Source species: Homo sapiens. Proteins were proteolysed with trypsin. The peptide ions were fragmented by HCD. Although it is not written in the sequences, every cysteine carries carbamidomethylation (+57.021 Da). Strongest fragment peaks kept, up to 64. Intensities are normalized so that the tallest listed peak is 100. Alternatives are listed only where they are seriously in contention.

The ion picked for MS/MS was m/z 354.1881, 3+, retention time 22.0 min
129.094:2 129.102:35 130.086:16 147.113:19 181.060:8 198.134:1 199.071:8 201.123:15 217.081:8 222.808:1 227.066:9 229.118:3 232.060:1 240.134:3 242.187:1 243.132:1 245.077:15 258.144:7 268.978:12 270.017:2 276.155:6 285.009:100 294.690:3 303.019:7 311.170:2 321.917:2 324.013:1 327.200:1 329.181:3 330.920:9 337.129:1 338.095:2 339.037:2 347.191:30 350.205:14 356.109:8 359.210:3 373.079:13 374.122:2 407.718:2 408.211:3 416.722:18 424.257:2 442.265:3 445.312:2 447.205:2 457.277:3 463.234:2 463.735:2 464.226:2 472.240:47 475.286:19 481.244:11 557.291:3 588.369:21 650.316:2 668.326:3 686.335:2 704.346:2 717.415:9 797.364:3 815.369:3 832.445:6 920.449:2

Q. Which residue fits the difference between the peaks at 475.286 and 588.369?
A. The step is 113.083; leucine or isoleucine (L/I) has residue mass 113.084 and matches it.

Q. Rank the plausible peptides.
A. VEDELKAEK (near certain)

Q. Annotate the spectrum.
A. 147.113: y1; 276.155: y2; 347.191: y3; 475.286: y4; 588.369: y5; 294.690: y5^2; 717.415: y6; 359.210: y6^2; 832.445: y7; 416.722: y7^2; 481.244: y8^2; 229.118: b2; 129.102: y1-H2O; 130.086: y1-NH3; 258.144: y2-H2O; 329.181: y3-H2O; 457.277: y4-H2O; 350.205: y6-H2O^2; 407.718: y7-H2O^2; 408.211: y7-NH3^2; 472.240: y8-H2O^2; 201.123: a2; 217.081: int(ED-CO); 227.066: int(ED-H2O); 242.187: int(LK); 243.132: int(EL); 245.077: int(ED); 442.265: int(ELKA)

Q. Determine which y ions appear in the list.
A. y1, y2, y3, y4, y5, y6, y7 and y8.

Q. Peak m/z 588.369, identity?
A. m/z 588.369 represents y5, namely the last 5 residues (LKAEK), charge 1+.

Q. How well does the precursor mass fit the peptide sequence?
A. Theory gives m/z 354.1889; the error is then -2.2 ppm.

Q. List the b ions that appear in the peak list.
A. b2.